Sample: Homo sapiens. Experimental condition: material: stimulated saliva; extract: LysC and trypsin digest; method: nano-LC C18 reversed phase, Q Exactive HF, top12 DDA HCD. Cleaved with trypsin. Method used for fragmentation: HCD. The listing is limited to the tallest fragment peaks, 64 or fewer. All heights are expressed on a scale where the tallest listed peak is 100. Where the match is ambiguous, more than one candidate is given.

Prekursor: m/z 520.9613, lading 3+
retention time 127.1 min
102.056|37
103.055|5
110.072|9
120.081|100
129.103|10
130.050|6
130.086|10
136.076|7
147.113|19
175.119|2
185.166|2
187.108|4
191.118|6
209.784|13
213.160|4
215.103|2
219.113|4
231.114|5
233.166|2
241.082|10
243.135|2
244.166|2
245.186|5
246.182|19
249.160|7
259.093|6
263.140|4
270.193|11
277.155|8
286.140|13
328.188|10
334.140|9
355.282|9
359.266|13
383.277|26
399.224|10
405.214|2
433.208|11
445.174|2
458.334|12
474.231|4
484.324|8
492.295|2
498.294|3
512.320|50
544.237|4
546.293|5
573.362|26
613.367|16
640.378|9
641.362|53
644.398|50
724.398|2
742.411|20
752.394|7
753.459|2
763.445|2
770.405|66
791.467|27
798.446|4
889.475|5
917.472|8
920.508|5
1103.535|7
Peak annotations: 147.113 [y1]; 246.182 [y2]; 359.266 [y3]; 458.334 [y4]; 573.362 [y5]; 644.398 [y6]; 791.467 [y7]; 920.508 [y8]; 270.193 [b2]; 383.277 [b3]; 512.320 [b4]; 641.362 [b5]; 770.405 [b6]; 917.472 [b7]; 1103.535 [b9]; 129.103 [y1-H2O]; 130.086 [y1-NH3]; 752.394 [b6-H2O]; 355.282 [a3]; 484.324 [a4]; 613.367 [a5]; 742.411 [a6]; 889.475 [a7]; 185.166 [int VI-CO]; 187.108 [int DV-CO]; 191.118 [int FA-CO]; 213.160 [int VI]; 215.103 [int DV]; 219.113 [int FA]; 241.082 [int EQ(deam)-H2O]; 243.135 [int LE]; 259.093 [int EQ(deam)]; 286.140 [int ADV]; 328.188 [int DVI]; 334.140 [int FAD]; 399.224 [int ADVI]; 433.208 [int FADV]; 102.056 [imm. E]; 120.081 [imm. F]
Proposed peptide: RLLEQ(deam)EFADVIVK (secure)
Modified residues: deamidation on Q5; Elemental formula: C71H117N17O22; Explained intensity: 86%; Bond coverage: 11 of 12; Protein match: Cornulin (CRNN, Q9UBG3); Position in protein: 35-47; Measured neutral mass: 1559.862 Da